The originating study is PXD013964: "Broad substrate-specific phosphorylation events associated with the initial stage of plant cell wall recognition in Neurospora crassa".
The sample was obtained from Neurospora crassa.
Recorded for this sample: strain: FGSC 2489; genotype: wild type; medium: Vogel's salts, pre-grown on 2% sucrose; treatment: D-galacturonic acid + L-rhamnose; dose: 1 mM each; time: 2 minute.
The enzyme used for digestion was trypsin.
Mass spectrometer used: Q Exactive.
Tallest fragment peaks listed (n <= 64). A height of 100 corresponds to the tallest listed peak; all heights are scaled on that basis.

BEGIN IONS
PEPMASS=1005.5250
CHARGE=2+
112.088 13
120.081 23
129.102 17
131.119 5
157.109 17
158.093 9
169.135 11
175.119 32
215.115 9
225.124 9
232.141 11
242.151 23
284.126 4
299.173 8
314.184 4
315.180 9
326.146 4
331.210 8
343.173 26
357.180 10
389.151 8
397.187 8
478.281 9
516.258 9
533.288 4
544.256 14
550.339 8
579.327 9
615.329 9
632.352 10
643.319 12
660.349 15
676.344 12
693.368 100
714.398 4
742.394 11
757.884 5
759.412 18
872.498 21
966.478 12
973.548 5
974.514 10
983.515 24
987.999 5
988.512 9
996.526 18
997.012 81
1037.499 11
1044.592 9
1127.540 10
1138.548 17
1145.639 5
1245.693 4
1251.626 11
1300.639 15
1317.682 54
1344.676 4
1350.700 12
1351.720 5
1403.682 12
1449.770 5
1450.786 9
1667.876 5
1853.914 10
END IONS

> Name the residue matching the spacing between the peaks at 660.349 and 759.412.
gap=99.063; residue=valine (V); residue mass=99.068

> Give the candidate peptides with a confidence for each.
RGEAFVVITATGDNTFVGR [99%]

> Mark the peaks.
R-NH3 immonium = 112.088, F immonium = 120.081, y1-H2O = 157.109, y1-NH3 = 158.093, y1 = 175.119, y2-NH3 = 215.115, y2 = 232.141, y3-NH3 = 314.184, a3 = 315.180, b3-NH3 = 326.146, y3 = 331.210, b3 = 343.173, b4-NH3 = 397.187, y4 = 478.281, b5-NH3 = 544.256, y5 = 579.327, a6 = 632.352, b6-NH3 = 643.319, b6 = 660.349, y6-NH3 = 676.344, y6 = 693.368, b7-NH3 = 742.394, b15-H2O(2+) = 757.884, b7 = 759.412, b8 = 872.498, y9 = 966.478, b9 = 973.548, parent-H2O(2+) = 996.526, parent-NH3(2+) = 997.012, y10 = 1037.499, b10 = 1044.592, y11 = 1138.548, b11 = 1145.639, y12 = 1251.626, b13-NH3 = 1300.639, b13 = 1317.682, y13 = 1350.700, y14 = 1449.770, y16 = 1667.876

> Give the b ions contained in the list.
b3, b6, b7, b8, b9, b10, b11 and b13.

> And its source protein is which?
Plasma membrane ATPase (pma-1, P07038), residues 253 to 271.

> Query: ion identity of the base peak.
m/z 693.368 is due to y6, that is, the last 6 residues (NTFVGR), charge 1+.

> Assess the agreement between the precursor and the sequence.
The theoretical value, m/z 1005.5238, yields a relative error of +1.2 ppm.